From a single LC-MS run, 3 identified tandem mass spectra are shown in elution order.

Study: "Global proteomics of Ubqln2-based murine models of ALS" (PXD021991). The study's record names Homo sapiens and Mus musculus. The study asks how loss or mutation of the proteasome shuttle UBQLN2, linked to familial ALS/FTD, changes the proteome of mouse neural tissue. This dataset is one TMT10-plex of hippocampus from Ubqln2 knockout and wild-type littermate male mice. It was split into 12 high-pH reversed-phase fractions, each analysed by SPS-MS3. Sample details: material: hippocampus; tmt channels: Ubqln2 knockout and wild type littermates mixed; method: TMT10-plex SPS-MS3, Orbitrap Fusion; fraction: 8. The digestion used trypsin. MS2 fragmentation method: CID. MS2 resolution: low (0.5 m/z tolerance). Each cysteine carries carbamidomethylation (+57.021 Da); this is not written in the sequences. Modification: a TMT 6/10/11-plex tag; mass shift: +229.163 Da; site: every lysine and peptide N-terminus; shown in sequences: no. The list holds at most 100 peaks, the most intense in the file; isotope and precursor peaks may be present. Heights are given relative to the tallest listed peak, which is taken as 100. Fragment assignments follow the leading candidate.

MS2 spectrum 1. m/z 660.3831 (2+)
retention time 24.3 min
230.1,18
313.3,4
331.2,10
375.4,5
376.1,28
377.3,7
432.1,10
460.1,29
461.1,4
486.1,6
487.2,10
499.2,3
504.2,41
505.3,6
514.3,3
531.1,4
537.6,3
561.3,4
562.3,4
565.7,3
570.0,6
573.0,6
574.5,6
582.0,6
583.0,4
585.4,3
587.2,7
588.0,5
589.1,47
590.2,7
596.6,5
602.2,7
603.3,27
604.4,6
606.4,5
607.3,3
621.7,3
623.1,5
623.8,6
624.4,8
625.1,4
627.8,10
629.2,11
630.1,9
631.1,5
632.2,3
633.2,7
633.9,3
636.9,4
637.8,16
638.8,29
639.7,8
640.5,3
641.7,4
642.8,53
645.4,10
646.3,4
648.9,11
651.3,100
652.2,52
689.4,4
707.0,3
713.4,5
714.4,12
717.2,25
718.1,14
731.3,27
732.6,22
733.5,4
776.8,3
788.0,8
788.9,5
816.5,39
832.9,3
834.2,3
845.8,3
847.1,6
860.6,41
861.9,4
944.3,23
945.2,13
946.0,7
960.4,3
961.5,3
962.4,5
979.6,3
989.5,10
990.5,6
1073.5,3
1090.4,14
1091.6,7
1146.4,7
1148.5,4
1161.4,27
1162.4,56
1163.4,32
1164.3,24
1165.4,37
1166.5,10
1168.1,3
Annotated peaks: 331.2 b1, 376.1 y1, 377.3 y1 isotope, 432.1 a2, 460.1 b2, 461.1 b2 isotope, 487.2 y2-NH3, 504.2 y2, 505.3 y2 isotope, 561.3 a3, 589.1 b3, 590.2 b3 isotope, 603.3 y3, 604.4 y3 isotope, 651.3 parent-H2O²⁺, 717.2 b4, 718.1 b4 isotope, 731.3 y4, 816.5 b5, 860.6 y5, 944.3 b6, 945.2 b6 isotope, 989.5 y6, 990.5 y6 isotope
Top candidate: TEEQVQK
Match confidence: 99%
Bonds covered: 6 of 6
Neutral mass: 1318.752 Da
Order not fixed by the main ion series: none

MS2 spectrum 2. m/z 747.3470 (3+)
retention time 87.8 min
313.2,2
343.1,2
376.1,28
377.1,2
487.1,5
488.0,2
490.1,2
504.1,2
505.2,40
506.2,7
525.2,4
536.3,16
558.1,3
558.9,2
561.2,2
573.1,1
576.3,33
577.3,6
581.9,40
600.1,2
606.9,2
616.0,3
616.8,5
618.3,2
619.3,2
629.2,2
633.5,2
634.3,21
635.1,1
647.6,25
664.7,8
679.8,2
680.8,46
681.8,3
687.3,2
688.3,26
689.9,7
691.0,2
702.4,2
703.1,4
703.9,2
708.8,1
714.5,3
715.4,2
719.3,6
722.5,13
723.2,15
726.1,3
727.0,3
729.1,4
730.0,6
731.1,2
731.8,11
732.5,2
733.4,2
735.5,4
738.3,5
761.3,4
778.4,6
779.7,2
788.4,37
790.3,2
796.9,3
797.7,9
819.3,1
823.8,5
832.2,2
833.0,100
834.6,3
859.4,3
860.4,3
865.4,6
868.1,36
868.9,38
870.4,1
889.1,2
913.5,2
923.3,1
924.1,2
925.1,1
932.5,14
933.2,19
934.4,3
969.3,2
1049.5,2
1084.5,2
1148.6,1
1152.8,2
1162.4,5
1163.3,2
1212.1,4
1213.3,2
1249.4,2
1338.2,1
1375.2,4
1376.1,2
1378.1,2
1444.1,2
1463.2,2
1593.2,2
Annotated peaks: 376.1 y1, 377.1 y1 isotope, 505.2 y2, 506.2 y2 isotope, 576.3 y3, 577.3 y3 isotope, 647.6 y4, 688.3 b9²⁺, 722.5 b4 or b10-H2O²⁺, 731.8 b10²⁺, 761.3 y5-NH3, 778.4 y5, 788.4 b11-H2O²⁺, 797.7 b11²⁺, 823.8 b12-H2O²⁺, 833.0 b12²⁺, 865.4 y6, 868.9 b13²⁺, 933.2 b14²⁺, 1084.5 b7
Top candidate: TEFDSCDQYSMAAEK
Match confidence: 99%
Bonds covered: 7 of 14
Neutral mass: 2239.019 Da
Order not fixed by the main ion series: T1-D7, Q8-Y9

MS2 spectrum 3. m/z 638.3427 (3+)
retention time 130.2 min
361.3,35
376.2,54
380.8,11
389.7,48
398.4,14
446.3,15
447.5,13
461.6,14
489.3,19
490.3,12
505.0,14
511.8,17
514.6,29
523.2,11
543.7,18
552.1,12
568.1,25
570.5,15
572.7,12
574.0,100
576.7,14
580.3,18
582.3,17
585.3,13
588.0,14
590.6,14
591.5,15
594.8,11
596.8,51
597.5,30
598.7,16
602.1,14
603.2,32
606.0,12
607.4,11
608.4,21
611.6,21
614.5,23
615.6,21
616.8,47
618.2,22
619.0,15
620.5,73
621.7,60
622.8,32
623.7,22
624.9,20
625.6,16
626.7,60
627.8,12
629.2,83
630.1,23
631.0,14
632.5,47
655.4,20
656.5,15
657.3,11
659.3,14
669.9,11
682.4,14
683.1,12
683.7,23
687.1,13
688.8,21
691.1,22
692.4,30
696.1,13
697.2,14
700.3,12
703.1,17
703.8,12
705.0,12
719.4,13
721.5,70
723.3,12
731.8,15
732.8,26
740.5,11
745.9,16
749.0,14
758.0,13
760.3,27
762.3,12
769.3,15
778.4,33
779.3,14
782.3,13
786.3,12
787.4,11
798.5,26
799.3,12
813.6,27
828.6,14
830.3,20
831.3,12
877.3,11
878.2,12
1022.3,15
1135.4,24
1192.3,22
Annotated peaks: 361.3 y4²⁺, 376.2 y1, 389.7 y5²⁺, 511.8 b8²⁺, 523.2 y2, 596.8 b10²⁺, 632.5 parent-H2O³⁺, 692.4 b4, 721.5 y4, 769.3 b13²⁺, 778.4 y5, 1022.3 b8, 1135.4 b9
Top candidate: DFSISGGELGPTM[+15.9949]K
Match confidence: 98%
Bonds covered: 6 of 13
Neutral mass: 1912.006 Da
Order not fixed by the main ion series: D1-I4, S5-E8, P11-T12